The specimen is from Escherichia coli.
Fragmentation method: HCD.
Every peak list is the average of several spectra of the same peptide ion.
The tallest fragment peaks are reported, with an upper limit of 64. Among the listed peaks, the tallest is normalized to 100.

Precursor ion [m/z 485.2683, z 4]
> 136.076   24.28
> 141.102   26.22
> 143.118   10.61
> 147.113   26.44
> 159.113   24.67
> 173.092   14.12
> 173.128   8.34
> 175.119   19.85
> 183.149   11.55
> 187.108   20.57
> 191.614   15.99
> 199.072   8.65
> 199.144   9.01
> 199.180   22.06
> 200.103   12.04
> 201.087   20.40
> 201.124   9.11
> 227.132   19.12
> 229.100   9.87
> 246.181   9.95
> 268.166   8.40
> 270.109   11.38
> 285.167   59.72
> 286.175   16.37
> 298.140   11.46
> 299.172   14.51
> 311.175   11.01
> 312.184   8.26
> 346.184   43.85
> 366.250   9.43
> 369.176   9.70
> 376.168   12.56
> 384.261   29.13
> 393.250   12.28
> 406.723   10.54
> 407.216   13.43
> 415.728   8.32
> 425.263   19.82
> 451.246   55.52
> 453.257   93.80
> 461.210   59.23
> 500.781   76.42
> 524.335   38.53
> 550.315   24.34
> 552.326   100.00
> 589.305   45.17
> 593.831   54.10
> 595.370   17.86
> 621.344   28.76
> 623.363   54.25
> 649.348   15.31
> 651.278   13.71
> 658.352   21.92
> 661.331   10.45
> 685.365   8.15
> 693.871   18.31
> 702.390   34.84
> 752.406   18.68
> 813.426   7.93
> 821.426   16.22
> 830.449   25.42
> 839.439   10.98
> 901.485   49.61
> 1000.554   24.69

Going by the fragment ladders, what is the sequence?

Given a precursor m/z of 485.2683 and a charge of 4+, the neutral mass equals 1937.044 Da.

The y series is read from the C-terminus and starts from water plus a proton (19.018):
y1 175.119: +156.101 = R
y3 346.184: +171.065 = tentatively G + N, order unknown
y4 461.210: +115.026 = D
y5 589.305: +128.095 = K
y6 702.390: +113.085 = L/I
y7 830.449: +128.059 = Q
y8 901.485: +71.036 = A
y9 1000.554: +99.069 = V
Last y ion to whole peptide (MH+): 937.50 = residues left unassigned

Take a proton (1.007) as the start and read the b series from the N-terminus:
b2 285.167: +284.160 = tentatively Q + R, order unknown
b4 453.257: +168.090 = tentatively A + P, order unknown
b5 552.326: +99.069 = V
b6 623.363: +71.037 = A
b7 752.406: +129.043 = E
b8 839.439: +87.033 = S

Between the cleavages of b 839.439 and y 1000.554, by the precursor mass: 99.07 = V

These singly charged ions give only part of the sequence: [gap 284.160][gap 168.090]VAESVVAQLKD[gap 171.065]R. Read L as L or I.

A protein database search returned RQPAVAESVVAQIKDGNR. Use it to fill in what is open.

- RQ: calculated 284.160, observed 284.160
- PA: calculated 168.090, observed 168.090
- GN: calculated 171.064, observed 171.065
Total: 1937.044 Da calculated, 1937.044 Da from the precursor.

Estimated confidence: 99%
Annotation:
- 175.119: y1 +R
- 346.184: y3 +GN
- 461.210: y4 +D
- 589.305: y5 +K
- 702.390: y6 +I
- 830.449: y7 +Q
- 415.728: y7^2
- 901.485: y8 +A
- 451.246: y8^2
- 1000.554: y9 +V
- 500.781: y9^2
- 550.315: y10^2 +V
- 593.831: y11^2 +S
- 658.352: y12^2 +E
- 693.871: y13^2 +A
- 285.167: b2 +RQ
- 191.614: b3^2 +P
- 453.257: b4 +A
- 227.132: b4^2
- 552.326: b5 +V
- 623.363: b6 +A
- 312.184: b6^2
- 752.406: b7 +E
- 839.439: b8 +S
- 685.365: y6-NH3
- 813.426: y7-NH3
- 406.723: y7-H2O^2
- 407.216: y7-NH3^2
- 649.348: y12-H2O^2
- 821.426: b8-H2O
- 425.263: a4
- 524.335: a5
- 595.370: a6
- 159.113: SV-CO internal
- 173.092: AE-CO internal
- 187.108: SV internal
- 199.144: VV internal
- 200.103: AQ internal
- 201.087: AE internal
- 268.166: PAV internal
- 286.175: SVV internal
- 299.172: VAQ internal